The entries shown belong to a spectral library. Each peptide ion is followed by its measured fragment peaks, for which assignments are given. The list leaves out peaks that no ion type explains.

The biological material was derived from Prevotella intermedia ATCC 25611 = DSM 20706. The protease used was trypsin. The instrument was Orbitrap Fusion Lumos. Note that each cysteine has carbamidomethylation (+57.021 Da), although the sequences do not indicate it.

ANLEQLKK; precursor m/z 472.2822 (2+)
> 84.080 24 [imm K-NH3]
> 86.096 37 [imm L/I]
> 101.070 4 [imm Q]
> 101.107 6 [imm K]
> 129.102 100 [y_1-H2O]
> 130.086 34 [y_1-NH3]
> 147.113 51 [y_1]
> 158.092 10 [a_2]
> 169.061 36 [b_2-NH3]
> 186.087 82 [b_2]
> 200.139 16 [int(NL-CO)]
> 228.134 9 [int(NL)]
> 242.186 7 [int(LK)]
> 243.134 7 [int(LE)]
> 257.197 5 [y_2-H2O]
> 258.108 8 [int(EQ)]
> 275.208 22 [y_2]
> 299.172 7 [b_3]
> 353.181 4 [int(LEQ-H2O)]
> 370.245 6 [int(QLK)]
> 371.192 20 [int(LEQ)]
> 379.742 9 [y_6^2]
> 388.293 13 [y_3]
> 411.185 6 [b_4-NH3]
> 428.250 14 [y_7-NH3^2]
> 436.765 14 [y_7^2]
> 463.770 8 [prec-NH3^2]
> 484.278 6 [int(LEQL)]
> 498.341 9 [y_4-H2O]
> 499.325 5 [y_4-NH3]
> 516.351 21 [y_4]
> 627.384 12 [y_5-H2O]
> 645.394 51 [y_5]
> 758.477 63 [y_6]
> 872.522 10 [y_7]
Reliability: 99%

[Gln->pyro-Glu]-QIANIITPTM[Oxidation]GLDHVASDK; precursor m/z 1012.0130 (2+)
> 147.113 6 [y_1]
> 186.087 27 [int(AN)]
> 200.139 8 [int(NI-CO)]
> 215.139 9 [int(IT)]
> 228.134 4 [int(NI)]
> 296.160 15 [b_3]
> 299.170 5 [int(IAN)]
> 328.222 6 [int(IIT)]
> 349.172 5 [y_3]
> 382.208 25 [a_4]
> 410.203 73 [b_4]
> 420.209 13 [y_4]
> 495.292 26 [a_5]
> 523.287 100 [b_5]
> 611.806 6 [y_12-CH4SO^2]
> 619.342 4 [b_6-NH3]
> 634.803 4 [y_12-H2O^2]
> 636.370 9 [b_6]
> 643.804 14 [y_12^2]
> 656.336 22 [y_6]
> 694.328 7 [y_13^2]
> 720.391 4 [b_7-NH3]
> 737.420 7 [b_7]
> 771.363 10 [y_7]
> 884.445 7 [y_8]
> 923.463 7 [y_9-H2O]
> 941.468 11 [y_9]
> 1125.552 4 [y_11-CH4SO]
> 1222.604 41 [y_12-CH4SO]
> 1268.587 8 [y_12-H2O]
> 1286.602 41 [y_12]
> 1323.652 28 [y_13-CH4SO]
> 1370.636 5 [y_13-NH3]
> 1387.650 24 [y_13]
> 1436.734 11 [y_14-CH4SO]
> 1500.740 25 [y_14]
Reliability: 99%

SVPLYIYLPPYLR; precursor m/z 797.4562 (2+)
> 136.075 6 [imm Y]
> 159.112 11 [a_2]
> 175.119 6 [y_1]
> 183.148 31 [int(PL-CO)]
> 187.107 4 [b_2]
> 211.143 46 [int(PL)]
> 249.159 6 [int(LY-CO)]
> 277.155 8 [int(LY)]
> 284.161 7 [b_3]
> 374.207 46 [int(PLY)]
> 379.233 5 [b_4-H2O]
> 440.218 3 [int(YIY)]
> 487.291 17 [int(PLYI)]
> 542.298 5 [b_5-H2O]
> 548.319 4 [y_4]
> 628.346 12 [y_5-NH3]
> 645.372 100 [y_5]
> 650.354 11 [int(PLYIY)]
> 758.456 26 [y_6]
> 921.519 74 [y_7]
> 1034.603 41 [y_8]
> 1197.666 43 [y_9]
> 1310.752 7 [y_10]
> 1407.801 12 [y_11]
Reliability: 99%